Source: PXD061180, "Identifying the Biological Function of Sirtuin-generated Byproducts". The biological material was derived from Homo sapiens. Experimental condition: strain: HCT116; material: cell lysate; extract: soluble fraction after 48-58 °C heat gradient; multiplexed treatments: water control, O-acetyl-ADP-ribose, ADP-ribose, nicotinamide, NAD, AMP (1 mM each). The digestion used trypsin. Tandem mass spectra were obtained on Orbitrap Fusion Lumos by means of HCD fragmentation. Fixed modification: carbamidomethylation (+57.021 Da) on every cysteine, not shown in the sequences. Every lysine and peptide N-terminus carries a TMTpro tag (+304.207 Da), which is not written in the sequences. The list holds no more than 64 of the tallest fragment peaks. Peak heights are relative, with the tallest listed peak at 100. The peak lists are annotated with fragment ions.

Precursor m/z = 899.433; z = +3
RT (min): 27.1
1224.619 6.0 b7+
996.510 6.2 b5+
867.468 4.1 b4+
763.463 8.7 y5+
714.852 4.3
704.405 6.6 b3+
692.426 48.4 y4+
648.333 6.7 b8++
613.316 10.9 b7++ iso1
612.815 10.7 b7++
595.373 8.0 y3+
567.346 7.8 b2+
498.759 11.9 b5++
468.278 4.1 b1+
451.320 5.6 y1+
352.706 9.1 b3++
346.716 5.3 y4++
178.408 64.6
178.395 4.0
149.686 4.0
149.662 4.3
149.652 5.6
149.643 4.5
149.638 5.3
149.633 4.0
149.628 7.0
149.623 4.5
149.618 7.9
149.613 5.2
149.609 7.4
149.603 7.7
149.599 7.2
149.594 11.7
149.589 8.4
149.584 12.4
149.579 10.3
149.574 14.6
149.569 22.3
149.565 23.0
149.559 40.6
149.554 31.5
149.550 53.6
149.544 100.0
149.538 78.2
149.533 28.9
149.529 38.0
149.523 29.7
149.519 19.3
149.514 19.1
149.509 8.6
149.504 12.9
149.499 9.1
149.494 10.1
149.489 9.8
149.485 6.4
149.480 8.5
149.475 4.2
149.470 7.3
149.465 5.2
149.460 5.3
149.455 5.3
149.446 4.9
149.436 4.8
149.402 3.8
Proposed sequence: YVHYEIDACM[+15.9949]DSEAPGSK [very strong]
PTMs: oxidation on M10 | Molecular formula: C104[13C]14H180N24[15N]4O39S2 | Monoisotopic mass: 2695.2755 Da | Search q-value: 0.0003 | Protein: N(6)-adenosine-methyltransferase catalytic subunit METTL3 (METTL3, Q86U44) | Location: 328-345 | Neutral mass: 2695.277 Da | Order taken from the database: I6-D7, C9-E13, G16-S17